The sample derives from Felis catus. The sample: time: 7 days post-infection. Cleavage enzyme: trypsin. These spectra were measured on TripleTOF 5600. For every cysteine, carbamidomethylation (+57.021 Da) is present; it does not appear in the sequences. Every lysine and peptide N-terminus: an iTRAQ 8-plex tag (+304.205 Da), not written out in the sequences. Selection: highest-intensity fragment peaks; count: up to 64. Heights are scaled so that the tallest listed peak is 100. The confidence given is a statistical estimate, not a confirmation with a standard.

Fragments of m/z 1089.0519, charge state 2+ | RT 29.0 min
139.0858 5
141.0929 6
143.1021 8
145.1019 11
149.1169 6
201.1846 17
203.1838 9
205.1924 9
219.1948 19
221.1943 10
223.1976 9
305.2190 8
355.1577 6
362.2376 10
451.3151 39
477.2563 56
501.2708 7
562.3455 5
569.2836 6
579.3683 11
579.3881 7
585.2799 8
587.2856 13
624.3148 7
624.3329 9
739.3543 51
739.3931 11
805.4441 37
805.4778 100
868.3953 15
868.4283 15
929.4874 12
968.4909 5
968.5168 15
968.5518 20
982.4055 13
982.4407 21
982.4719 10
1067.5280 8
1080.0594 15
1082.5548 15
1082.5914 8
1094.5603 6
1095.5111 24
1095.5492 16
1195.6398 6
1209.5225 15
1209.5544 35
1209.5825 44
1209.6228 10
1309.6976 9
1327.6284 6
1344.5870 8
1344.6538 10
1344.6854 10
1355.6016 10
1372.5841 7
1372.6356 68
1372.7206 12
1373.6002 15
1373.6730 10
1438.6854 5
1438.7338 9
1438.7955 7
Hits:
1) GDFDENLNYPEQK - firm, 99%
Formula: C82[13C]14H145N23[15N]2O32 | Error: -0.2 ppm | Share of listed intensity explained: 54% | Bonds covered: 11 of 12 | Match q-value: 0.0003 | Protein match: Vacuolar protein sorting-associated protein 29 (VPS29, A0ABI8AEP5) | Location: 86-98 | Organism: Felis catus
Assignments: [(355.1577, "internal-PEQ"), (362.2376, "b1"), (451.3151, "y1"), (477.2563, "b2"), (562.3455, "y2-NH3"), (579.3683, "y2"), (624.3329, "b3"), (739.3543, "b4"), (805.4778, "y4"), (868.3953, "b5"), (968.5518, "y5"), (982.4407, "b6"), (1067.5280, "a7"), (1080.0594, "p-H2O++"), (1082.5914, "y6"), (1095.5111, "b7"), (1195.6398, "y7"), (1209.5825, "b8"), (1309.6976, "y8"), (1355.6016, "b9-NH3"), (1372.6356, "b9"), (1438.7338, "y9")]